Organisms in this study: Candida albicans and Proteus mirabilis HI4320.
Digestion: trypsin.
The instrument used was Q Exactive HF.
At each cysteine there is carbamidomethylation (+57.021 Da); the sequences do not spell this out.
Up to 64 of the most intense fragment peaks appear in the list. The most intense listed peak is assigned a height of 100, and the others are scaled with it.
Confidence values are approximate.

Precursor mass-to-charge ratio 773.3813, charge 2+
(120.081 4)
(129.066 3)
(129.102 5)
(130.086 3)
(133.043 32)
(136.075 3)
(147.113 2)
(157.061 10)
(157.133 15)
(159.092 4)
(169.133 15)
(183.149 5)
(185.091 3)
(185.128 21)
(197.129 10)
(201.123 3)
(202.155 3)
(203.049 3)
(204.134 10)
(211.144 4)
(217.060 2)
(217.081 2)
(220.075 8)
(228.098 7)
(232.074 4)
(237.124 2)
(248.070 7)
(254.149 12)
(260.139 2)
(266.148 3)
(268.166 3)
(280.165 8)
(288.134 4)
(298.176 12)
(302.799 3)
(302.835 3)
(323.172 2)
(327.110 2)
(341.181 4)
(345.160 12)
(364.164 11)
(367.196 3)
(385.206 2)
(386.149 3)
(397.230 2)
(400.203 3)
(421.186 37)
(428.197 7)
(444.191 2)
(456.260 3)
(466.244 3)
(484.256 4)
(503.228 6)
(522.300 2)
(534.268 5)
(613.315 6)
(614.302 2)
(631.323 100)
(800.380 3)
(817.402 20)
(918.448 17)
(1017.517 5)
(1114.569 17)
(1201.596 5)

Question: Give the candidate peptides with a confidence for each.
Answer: IACSPVTWPIGCGK [0.99]

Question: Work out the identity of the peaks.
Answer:
* 129.102 = y1-H2O
* 130.086 = y1-NH3
* 133.043 = Imm-C(cam)
* 147.113 = y1
* 157.133 = a2
* 159.092 = Imm-W
* 169.133 = int. PV-CO
* 183.149 = int. PI-CO
* 185.091 = int. SP
* 185.128 = b2
* 197.129 = int. PV
* 201.123 = int. VT
* 204.134 = y2
* 211.144 = int. PI
* 220.075 = int. CS-CO
* 232.074 = int. AC
* 248.070 = int. CS
* 260.139 = int. TW-CO
* 268.166 = int. PIG
* 280.165 = int. PVT-H2O
* 288.134 = int. TW
* 298.176 = int. PVT
* 345.160 = b3
* 364.164 = y3
* 385.206 = int. SPVT
* 421.186 = y4
* 428.197 = int. PIGC
* 444.191 = int. CSPV
* 484.256 = int. PVTW
* 534.268 = y5
* 631.323 = y6
* 800.380 = y7-NH3
* 817.402 = y7
* 918.448 = y8
* 1017.517 = y9
* 1114.569 = y10
* 1201.596 = y11

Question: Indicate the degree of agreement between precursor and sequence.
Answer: Theory gives m/z 773.3813; the error is then +0.1 ppm.

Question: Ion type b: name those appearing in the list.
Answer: b2 and b3.

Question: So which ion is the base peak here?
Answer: The identity of the m/z 631.323 peak is y6: the last 6 residues (PIGCGK), charge 1+.